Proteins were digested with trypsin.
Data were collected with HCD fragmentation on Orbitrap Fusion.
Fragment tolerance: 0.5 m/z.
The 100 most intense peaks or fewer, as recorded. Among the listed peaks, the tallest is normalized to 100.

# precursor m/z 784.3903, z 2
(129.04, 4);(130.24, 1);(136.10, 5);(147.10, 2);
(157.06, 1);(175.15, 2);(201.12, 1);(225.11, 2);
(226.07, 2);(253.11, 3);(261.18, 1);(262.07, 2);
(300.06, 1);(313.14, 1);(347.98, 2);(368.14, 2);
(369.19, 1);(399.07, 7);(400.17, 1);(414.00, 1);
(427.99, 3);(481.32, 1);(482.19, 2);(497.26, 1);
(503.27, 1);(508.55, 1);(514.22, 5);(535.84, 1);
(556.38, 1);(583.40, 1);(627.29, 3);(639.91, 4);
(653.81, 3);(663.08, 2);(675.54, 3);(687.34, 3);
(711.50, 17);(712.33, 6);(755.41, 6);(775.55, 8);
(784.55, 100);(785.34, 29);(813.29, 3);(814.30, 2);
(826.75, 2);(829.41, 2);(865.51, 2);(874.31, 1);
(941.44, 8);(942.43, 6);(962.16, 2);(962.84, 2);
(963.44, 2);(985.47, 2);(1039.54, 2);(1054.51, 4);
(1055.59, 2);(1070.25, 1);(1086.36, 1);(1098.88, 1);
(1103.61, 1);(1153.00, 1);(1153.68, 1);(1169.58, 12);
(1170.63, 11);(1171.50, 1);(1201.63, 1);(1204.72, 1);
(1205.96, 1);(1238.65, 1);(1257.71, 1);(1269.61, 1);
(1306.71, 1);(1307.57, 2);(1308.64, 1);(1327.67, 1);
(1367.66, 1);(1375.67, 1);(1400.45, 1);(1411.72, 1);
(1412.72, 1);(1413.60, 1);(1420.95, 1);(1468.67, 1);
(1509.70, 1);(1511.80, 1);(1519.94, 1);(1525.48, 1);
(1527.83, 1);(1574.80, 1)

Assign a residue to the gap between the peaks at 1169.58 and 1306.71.
Spacing 137.13 -> histidine (H), residue mass 137.06.

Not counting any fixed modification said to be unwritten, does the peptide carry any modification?
None to report.

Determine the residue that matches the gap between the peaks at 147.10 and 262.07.
Spacing 114.97 -> aspartate (D), residue mass 115.03.

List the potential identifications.
RIVITGDADIDHDQ [99%]

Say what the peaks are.
| m/z | ion |
|---|---|
| 147.10 | y1 |
| 253.11 | b2-NH3 |
| 262.07 | y2 |
| 369.19 | b3 |
| 399.07 | y3 |
| 400.17 | y3 M+1 |
| 482.19 | b4 |
| 497.26 | y4-NH3 |
| 514.22 | y4 |
| 583.40 | b5 |
| 627.29 | y5 |
| 653.81 | b12++ |
| 711.50 | b13++ |
| 755.41 | b7 |
| 775.55 | p-H2O++ |
| 813.29 | y7 |
| 814.30 | y7 M+1 |
| 941.44 | b9 |
| 942.43 | b9 M+1 |
| 985.47 | y9 |
| 1054.51 | b10 |
| 1055.59 | b10 M+1 |
| 1086.36 | y10 |
| 1169.58 | b11 |
| 1170.63 | b11 M+1 |
| 1306.71 | b12 |